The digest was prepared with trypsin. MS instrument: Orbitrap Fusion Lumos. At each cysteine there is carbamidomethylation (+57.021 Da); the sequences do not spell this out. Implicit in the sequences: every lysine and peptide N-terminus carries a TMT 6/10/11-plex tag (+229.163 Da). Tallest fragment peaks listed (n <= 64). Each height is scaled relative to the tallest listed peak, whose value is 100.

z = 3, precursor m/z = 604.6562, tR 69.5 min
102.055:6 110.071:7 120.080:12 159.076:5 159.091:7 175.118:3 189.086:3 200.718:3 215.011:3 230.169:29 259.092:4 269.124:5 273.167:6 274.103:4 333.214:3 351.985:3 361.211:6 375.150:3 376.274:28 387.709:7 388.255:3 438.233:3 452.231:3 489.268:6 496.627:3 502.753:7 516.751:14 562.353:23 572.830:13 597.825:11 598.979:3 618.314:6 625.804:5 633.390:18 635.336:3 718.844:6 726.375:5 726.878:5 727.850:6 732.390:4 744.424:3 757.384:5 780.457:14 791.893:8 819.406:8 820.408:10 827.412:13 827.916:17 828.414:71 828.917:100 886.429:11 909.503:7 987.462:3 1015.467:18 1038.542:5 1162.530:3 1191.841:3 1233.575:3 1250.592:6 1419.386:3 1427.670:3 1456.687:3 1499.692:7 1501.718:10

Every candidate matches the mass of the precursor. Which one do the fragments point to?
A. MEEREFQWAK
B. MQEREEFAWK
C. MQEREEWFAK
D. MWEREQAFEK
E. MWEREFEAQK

B, peptide MQEREEFAWK.

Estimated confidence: confident, 99%
Annotation:
102.055 → Imm-E
120.080 → Imm-F
159.091 → Imm-W
230.169 → cleaved tag
273.167 → y2-NH3^2
333.214 → a1
361.211 → b1
376.274 → y1
387.709 → b4^2
452.231 → b5^2
489.268 → b2
516.751 → b6^2
562.353 → y2
597.825 → y7^2
598.979 → p-NH3^3
618.314 → b3
625.804 → b8^2
633.390 → y3
718.844 → b9^2
726.375 → y9^2
726.878 → y9^2 iso1
757.384 → b4-NH3
780.457 → y4
886.429 → b5-NH3
909.503 → y5
1015.467 → b6-NH3
1038.542 → y6
1162.530 → b7-NH3
1233.575 → b8-NH3
1250.592 → b8